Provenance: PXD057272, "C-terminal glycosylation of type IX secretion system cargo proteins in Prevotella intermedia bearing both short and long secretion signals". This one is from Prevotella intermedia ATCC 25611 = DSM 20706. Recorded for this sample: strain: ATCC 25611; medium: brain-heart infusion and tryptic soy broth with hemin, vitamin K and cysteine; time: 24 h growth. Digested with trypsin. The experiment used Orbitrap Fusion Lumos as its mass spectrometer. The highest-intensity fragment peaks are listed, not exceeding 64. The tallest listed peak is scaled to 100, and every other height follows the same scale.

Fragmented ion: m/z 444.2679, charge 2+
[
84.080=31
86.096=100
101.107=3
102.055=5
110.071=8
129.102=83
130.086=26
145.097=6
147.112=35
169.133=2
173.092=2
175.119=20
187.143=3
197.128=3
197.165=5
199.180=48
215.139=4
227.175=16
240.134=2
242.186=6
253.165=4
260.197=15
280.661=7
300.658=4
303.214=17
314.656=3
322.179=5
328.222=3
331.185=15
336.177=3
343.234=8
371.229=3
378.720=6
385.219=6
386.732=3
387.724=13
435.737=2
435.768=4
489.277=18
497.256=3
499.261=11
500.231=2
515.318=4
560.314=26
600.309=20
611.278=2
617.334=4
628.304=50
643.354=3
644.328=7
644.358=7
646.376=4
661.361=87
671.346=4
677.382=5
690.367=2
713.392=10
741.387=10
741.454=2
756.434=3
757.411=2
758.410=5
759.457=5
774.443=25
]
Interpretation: ILTAGEKR (confident)
PTMs: none
Formula: C38H70N12O12
Precursor mass error: -2.7 ppm
Share of listed intensity explained: 55%
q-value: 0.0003
Source protein: ATP-dependent zinc metalloprotease FtsH (ftsH, A0A2G9IGA4)
Residues: 444-451
Taxon: Prevotella intermedia
Stretches of unproven order: G5-E6
Fragment annotation:
[
84.080=31 Imm-K-NH3
86.096=100 Imm-L/I
101.107=3 Imm-K
102.055=5 Imm-E
110.071=8 ?
129.102=83 ?
130.086=26 ?
145.097=6 TA-CO internal
147.112=35 ?
169.133=2 ?
173.092=2 TA internal
175.119=20 y1
187.143=3 LT-CO internal
197.128=3 LT-H2O internal
197.165=5 ?
199.180=48 a2
215.139=4 LT internal
227.175=16 b2
240.134=2 ?
242.186=6 ?
253.165=4 ?
260.197=15 ?
280.661=7 y5++
300.658=4 ?
303.214=17 y2
314.656=3 ?
322.179=5 y6-H2O++
328.222=3 b3
331.185=15 y6++
336.177=3 ?
343.234=8 ?
371.229=3 ?
378.720=6 y7-H2O++
385.219=6 ?
386.732=3 ?
387.724=13 y7++
435.737=2 ?
435.768=4 ?
489.277=18 y4
497.256=3 ?
499.261=11 ?
500.231=2 ?
515.318=4 ?
560.314=26 y5
600.309=20 ?
611.278=2 ?
617.334=4 ?
628.304=50 ?
643.354=3 y6-H2O
644.328=7 ?
644.358=7 ?
646.376=4 ?
661.361=87 y6
671.346=4 ?
677.382=5 ?
690.367=2 ?
713.392=10 ?
741.387=10 ?
741.454=2 ?
756.434=3 y7-H2O
757.411=2 ?
758.410=5 ?
759.457=5 ?
774.443=25 y7
]